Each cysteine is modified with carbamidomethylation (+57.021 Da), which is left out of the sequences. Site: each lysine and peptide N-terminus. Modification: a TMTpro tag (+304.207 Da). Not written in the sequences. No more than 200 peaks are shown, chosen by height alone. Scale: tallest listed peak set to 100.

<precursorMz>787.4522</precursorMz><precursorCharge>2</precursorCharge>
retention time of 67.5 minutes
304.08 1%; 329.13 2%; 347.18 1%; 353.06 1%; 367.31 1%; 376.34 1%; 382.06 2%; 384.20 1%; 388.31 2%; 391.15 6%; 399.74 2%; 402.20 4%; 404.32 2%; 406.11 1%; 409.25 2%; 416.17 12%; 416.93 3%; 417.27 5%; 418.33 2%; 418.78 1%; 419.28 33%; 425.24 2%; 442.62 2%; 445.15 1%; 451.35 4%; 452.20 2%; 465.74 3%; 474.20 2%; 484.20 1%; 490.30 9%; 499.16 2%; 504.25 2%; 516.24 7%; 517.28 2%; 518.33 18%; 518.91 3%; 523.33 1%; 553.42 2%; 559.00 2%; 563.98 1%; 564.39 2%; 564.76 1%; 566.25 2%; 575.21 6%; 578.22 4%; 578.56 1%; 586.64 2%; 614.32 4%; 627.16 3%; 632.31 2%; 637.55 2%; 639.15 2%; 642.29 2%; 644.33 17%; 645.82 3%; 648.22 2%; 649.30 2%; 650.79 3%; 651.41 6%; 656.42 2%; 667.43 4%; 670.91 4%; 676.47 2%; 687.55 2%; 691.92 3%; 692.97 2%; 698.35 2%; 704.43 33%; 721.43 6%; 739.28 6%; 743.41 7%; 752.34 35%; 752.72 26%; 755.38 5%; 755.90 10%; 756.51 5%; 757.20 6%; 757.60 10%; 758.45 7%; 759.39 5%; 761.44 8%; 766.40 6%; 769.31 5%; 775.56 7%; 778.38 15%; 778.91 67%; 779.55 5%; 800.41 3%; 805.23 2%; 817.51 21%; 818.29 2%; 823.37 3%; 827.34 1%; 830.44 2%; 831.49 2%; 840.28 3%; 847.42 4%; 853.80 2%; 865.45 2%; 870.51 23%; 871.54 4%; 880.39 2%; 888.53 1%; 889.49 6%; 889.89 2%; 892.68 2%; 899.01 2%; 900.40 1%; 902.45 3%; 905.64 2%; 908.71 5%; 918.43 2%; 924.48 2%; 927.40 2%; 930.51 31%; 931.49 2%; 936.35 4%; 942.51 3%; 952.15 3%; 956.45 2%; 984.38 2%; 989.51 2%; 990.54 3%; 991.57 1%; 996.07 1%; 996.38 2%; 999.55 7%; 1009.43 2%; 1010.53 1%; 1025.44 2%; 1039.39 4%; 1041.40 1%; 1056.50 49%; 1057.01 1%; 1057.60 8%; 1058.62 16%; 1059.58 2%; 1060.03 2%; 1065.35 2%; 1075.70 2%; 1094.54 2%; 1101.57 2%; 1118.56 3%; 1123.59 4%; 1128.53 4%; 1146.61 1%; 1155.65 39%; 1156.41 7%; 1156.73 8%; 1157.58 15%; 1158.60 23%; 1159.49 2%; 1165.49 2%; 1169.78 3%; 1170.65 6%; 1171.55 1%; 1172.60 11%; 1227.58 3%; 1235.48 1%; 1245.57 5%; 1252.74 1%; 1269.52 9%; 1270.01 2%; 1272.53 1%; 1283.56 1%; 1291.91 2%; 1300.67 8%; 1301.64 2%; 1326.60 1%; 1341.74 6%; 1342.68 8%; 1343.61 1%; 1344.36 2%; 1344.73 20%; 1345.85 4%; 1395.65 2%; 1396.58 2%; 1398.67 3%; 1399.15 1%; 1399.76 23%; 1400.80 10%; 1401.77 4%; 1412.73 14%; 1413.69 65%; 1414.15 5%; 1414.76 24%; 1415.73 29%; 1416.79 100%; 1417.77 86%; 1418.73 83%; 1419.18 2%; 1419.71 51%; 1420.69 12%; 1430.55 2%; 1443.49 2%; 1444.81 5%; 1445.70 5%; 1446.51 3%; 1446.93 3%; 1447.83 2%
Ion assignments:
402.20  y3
516.24  y4
644.33  y5
757.60  y6
870.51  y7
999.55  y8
1056.50  y9
1155.65  y10
419.28  b1
518.33  b2
704.43  b4
817.51  b5
930.51  b6
1058.62  b7
1172.60  b8
1300.67  b9
1399.76  b10
800.41  b5-17
490.30  a2
676.47  a4
778.91  prec-18(2+)
517.28  y4+i
871.54  y7+i
931.49  b6+i
1059.58  b7+i
1301.64  b9+i
1400.80  b10+i
Possible identities:
#1 NVGELIQNQVR, 99%
Molecular formula: C61[13C]7H117N19[15N]2O21; Intensity explained: 30%; Bonds covered: 10 of 10; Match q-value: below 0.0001; From protein: DNA-directed RNA polymerase subunit beta (rpoB, A0A291QE99); Measured neutral mass: 1572.890 Da; Residues the ladder does not order: none

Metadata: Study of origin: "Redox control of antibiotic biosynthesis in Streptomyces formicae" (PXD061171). Material from Streptomyces formicae was analysed. Recorded for this sample: material: whole-cell biomass; medium: SFM agar; time: 5 days growth. The peptides result from digestion with trypsin. Run on Orbitrap Eclipse, fragmented with CID. Expect fragment mass errors of up to 0.5 m/z.